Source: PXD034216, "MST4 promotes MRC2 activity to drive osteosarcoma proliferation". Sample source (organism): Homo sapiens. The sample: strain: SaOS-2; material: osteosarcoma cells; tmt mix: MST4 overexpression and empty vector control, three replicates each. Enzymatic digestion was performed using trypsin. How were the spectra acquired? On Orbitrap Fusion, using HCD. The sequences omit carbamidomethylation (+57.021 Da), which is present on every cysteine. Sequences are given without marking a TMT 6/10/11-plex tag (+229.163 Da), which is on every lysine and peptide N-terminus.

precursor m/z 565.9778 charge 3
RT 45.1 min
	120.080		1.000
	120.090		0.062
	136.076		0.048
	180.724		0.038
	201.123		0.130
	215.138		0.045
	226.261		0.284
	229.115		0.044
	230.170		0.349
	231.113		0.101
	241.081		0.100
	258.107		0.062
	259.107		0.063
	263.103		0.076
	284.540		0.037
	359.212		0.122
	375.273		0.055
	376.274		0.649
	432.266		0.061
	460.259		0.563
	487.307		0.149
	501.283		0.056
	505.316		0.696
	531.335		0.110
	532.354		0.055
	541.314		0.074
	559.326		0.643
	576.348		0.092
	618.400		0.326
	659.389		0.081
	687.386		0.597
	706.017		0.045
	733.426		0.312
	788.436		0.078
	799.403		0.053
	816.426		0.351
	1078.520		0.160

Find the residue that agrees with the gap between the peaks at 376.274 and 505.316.
The separation is 129.042, consistent with glutamate (E) at residue mass 129.043.

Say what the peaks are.
120.080  imm F
505.316  y2
376.274  y1
559.326  b3
687.386  b4
460.259  b2
816.426  b5
230.170  tag ion
618.400  y3
733.426  y4
1078.520  b7
487.307  y2-H2O
201.123  internal-TV
359.212  b1
531.335  a3
659.389  a4
788.436  a5
263.103  internal-FD
541.314  b3-H2O
258.107  internal-QE
432.266  a2
799.403  b5-NH3
229.115  internal-DL

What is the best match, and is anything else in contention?
  ETVQEFDLEK [99%]

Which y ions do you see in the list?
y1, y2, y3 and y4.